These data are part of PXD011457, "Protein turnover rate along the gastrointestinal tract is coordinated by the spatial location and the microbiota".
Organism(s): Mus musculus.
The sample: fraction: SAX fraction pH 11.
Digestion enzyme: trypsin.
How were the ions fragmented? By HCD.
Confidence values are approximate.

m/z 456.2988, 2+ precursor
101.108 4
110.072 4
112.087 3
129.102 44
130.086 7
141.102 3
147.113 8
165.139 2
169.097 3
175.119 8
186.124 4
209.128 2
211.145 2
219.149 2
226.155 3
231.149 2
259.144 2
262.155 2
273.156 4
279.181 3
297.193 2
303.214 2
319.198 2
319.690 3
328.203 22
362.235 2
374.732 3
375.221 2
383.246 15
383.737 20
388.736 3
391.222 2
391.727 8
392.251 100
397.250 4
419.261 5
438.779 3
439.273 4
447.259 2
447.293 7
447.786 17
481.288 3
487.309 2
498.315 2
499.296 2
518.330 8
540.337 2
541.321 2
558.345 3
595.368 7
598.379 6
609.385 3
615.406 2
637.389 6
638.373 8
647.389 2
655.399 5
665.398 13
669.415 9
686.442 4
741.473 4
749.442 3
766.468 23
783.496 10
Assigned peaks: [(101.108, "a1"), (112.087, "immonium R-NH3"), (129.102, "y1-H2O"), (130.086, "y1-NH3"), (147.113, "y1"), (169.097, "b4-NH3++"), (209.128, "b2-NH3"), (226.155, "b2"), (279.181, "b3-H2O"), (297.193, "b3"), (303.214, "y2"), (374.732, "b7-NH3++"), (383.246, "b7++"), (383.737, "y7-NH3++"), (392.251, "y7++"), (447.293, "parent-H2O++"), (447.786, "parent-NH3++"), (481.288, "internal-PAGVR"), (598.379, "y5-NH3"), (609.385, "b6"), (615.406, "y5"), (637.389, "internal-PAGVRR"), (669.415, "y6-NH3"), (686.442, "y6"), (766.468, "y7-NH3"), (783.496, "y7")]
Proposed sequence: KPAGVRRK [firm]
Modifications: none | Molecular formula: C39H74N16O9 | Bond coverage: 5 of 7 | Protein: Histone H1.2 (H1-2, P15864) | Organism: Mus musculus | Observed mass: 910.583 Da | Order not shown by the fragments: G4-R6